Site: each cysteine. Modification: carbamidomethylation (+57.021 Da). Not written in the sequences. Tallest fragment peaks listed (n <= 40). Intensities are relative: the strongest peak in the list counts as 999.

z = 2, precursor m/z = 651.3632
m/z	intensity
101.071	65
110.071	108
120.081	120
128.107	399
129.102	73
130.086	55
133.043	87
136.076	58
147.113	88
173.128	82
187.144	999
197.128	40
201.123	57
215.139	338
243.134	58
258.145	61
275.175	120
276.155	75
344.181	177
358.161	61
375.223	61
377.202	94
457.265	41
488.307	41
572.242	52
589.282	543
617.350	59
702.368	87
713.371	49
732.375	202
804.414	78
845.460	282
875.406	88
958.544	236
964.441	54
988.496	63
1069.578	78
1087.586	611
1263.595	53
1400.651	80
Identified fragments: y1 +K (147.113), y2 +E (276.155), y3 +V (375.223), y4 +L (488.307), y5 +E (617.350), y6 +D (732.375), y7 +L (845.460), y8 +L (958.544), y9 +E (1087.586), b2 +TI (215.139), b3 +E (344.181), b4 +L (457.265), y1-H2O (129.102), y1-NH3 (130.086), y2-H2O (258.145), y9-H2O (1069.578), b2-H2O (197.128), a2 (187.144), int(IE) (243.134), int(LDE) (358.161)
Suggested sequence: TIELLDELVEK
Assignment confidence: very strong
Modified residues: none
Error: -0.6 ppm
Intensity explained: 61%
Cleavages seen: 9 of 10
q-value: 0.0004
Source protein: CCT-theta (LOC104241930, A0A1U7XZX0)
Protein positions: 134-144
Neutral mass: 1300.712 Da
Order not shown by the fragments: T1-I2

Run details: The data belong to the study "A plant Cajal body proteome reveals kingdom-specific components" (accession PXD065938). Species sampled: Nicotiana benthamiana. The sample: material: leaf nuclear fractions and isolated Cajal bodies; extract: fluorescence-activated sorted nuclei and particles, crosslink reversed; method: label-free, Orbitrap Exploris 480, top20 HCD; pooled peak list. enzyme=trypsin. Peaks come from MaxQuant's processed lists, in which most multiply charged fragments are given as 1+.